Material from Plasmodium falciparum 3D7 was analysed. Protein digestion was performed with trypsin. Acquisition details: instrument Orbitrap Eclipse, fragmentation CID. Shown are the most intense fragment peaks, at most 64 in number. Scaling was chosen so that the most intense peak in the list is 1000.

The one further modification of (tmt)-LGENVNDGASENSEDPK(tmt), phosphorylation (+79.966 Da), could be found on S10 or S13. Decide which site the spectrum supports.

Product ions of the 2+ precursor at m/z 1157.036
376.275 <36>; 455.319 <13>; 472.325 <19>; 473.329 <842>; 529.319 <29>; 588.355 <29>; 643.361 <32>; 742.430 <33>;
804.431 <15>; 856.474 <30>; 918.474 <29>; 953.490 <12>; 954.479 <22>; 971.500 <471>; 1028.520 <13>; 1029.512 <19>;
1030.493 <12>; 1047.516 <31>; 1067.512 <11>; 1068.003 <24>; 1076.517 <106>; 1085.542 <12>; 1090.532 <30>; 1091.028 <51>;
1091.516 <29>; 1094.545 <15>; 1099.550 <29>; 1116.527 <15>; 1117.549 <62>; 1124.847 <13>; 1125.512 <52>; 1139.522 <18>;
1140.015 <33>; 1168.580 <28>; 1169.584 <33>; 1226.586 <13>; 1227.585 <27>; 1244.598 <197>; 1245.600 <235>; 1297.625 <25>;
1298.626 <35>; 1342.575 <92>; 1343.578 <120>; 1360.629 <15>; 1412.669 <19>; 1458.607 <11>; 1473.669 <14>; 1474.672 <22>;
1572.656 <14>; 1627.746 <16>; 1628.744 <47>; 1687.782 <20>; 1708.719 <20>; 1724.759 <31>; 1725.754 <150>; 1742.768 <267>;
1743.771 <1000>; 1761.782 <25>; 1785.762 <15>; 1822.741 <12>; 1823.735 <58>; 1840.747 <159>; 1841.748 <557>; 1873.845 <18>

Site: S10. Peptide: (tmt)-LGENVNDGAS(ph)ENSEDPK(tmt). Placement on S10 fits y5 at 804.431, y6 at 918.474 and y7 at 1047.516; placement on S13 does not.

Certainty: 99%
Fragment matches: 376.28 y1, 455.32 y2-H2O, 473.33 y2, 529.32 b3, 588.36 y3, 643.36 b4, 742.43 b5, 804.43 y5, 856.47 b6, 918.47 y6, 953.49 b7-H2O, 954.48 b7-NH3, 971.50 b7, 1028.52 b8, 1029.51 y7-H2O, 1030.49 y7-NH3, 1047.52 y7, 1099.55 b9, 1168.58 b10-H3PO4, 1169.58 b10-H3PO4+i, 1244.60 y10-H3PO4, 1245.60 y10-H3PO4+i, 1297.63 b11-H3PO4, 1298.63 b11-H3PO4+i, 1342.58 y10, 1343.58 y10+i, 1473.67 y12-H3PO4, 1474.67 y12-H3PO4+i, 1627.75 b14-H3PO4, 1742.77 b15-H3PO4, 1822.74 b15-H2O, 1840.75 b15